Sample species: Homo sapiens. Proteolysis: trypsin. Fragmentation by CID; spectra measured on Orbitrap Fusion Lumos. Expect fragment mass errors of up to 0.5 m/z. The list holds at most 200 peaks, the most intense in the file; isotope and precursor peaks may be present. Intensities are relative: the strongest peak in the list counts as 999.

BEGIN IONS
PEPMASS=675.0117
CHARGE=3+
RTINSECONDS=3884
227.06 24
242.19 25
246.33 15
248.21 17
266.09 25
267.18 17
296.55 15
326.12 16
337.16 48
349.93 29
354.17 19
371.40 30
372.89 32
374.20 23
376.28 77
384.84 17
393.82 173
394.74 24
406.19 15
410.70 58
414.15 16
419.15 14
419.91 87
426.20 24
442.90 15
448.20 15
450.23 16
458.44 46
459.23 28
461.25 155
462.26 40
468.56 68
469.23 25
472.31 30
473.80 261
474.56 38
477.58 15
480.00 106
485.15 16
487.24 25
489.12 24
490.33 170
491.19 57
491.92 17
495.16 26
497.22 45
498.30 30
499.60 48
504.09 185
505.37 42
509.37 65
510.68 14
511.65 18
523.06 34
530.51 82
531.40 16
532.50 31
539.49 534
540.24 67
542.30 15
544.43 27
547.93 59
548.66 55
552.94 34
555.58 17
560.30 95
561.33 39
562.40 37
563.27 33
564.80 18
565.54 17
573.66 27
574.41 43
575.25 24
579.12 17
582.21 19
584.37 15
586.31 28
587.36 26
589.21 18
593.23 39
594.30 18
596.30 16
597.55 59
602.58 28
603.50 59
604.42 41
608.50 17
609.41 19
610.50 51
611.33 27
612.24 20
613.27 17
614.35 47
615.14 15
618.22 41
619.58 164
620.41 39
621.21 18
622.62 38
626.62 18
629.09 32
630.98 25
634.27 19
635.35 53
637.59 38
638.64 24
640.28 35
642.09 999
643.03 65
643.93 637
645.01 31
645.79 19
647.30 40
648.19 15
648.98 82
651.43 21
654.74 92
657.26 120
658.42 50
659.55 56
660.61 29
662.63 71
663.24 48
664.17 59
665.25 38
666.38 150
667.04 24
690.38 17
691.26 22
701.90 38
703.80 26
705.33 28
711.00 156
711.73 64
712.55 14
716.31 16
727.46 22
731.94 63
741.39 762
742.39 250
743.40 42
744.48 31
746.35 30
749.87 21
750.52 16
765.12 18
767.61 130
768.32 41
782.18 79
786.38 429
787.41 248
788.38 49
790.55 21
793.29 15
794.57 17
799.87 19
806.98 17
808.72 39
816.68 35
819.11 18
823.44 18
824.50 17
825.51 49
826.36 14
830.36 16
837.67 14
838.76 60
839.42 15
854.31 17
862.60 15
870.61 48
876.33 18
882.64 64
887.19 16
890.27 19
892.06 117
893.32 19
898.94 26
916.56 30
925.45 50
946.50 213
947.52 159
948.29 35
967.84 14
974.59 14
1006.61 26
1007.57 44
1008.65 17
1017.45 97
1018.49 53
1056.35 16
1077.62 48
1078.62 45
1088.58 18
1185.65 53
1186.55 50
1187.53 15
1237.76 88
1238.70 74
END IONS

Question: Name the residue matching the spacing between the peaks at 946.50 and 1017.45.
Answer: That is a gap of 70.95, so it matches alanine (A) (residue mass 71.04).

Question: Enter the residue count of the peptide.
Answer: Its length is 17 residues.

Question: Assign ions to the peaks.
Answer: y3 +QAR = 374.20, y4 +S = 461.25, y5 +V = 560.30, y7 +PE = 786.38, y7^2+ = 393.82, y8 +C[+57.0215] = 946.50, y8^2+ = 473.80, y9 +A = 1017.45, y11 +PA = 1185.65, y12^2+ +P = 642.09, b5 = 741.39, b6^2+ +P = 419.91, b8 +PA = 1006.61, b8^2+ = 504.09, b9 +A = 1077.62, b9^2+ = 539.49, b10^2+ +C[+57.0215] = 619.58, b9-H2O^2+ = 530.51, y4 13C = 462.26, y5 13C = 561.33, b5 13C = 742.39, y7 13C = 787.41, y8 13C = 947.52, y9 13C = 1018.49, y11 13C = 1186.55

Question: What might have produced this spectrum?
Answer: [+229.1629]-EVPDAPPAAC[+57.0215]PEVSQAR
Estimated probability: 0.98